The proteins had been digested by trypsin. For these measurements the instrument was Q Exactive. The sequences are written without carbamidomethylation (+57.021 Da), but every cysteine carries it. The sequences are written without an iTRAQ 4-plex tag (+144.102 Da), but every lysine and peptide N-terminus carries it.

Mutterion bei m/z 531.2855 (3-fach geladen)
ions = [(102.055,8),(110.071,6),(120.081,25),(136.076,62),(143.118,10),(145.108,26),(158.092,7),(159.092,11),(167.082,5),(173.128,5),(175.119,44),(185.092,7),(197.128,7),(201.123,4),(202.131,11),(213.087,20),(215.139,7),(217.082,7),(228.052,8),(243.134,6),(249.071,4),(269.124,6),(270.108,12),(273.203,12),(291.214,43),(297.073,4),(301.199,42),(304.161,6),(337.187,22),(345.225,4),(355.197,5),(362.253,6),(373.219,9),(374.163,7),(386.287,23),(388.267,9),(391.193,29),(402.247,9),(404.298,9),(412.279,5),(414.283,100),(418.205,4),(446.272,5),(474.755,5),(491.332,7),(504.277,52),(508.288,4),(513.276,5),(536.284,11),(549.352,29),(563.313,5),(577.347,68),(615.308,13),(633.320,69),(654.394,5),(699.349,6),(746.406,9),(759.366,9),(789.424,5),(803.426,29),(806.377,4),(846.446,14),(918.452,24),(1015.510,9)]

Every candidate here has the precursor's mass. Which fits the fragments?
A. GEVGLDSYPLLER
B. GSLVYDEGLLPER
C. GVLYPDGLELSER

The peptide is GVLYPDGLELSER (C).

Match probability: 99%
Identified fragments: 175.119 [y1], 304.161 [y2], 391.193 [y3], 504.277 [y4], 633.320 [y5], 746.406 [y6], 803.426 [y7], 918.452 [y8], 1015.510 [y9], 202.131 [b1], 301.199 [b2], 414.283 [b3], 577.347 [b4], 789.424 [b6], 846.446 [b7], 158.092 [y1-17], 374.163 [y3-17], 615.308 [y5-18], 273.203 [a2], 386.287 [a3], 549.352 [a4], 173.128 [int. LS-28], 185.092 [int. PD-28], 201.123 [int. LS], 213.087 [int. PD], 215.139 [int. LE-28], 217.082 [int. SE], 243.134 [int. LE], 270.108 [int. PDG], 102.055 [imm. E], 136.076 [imm. Y], 145.108 [tag ion]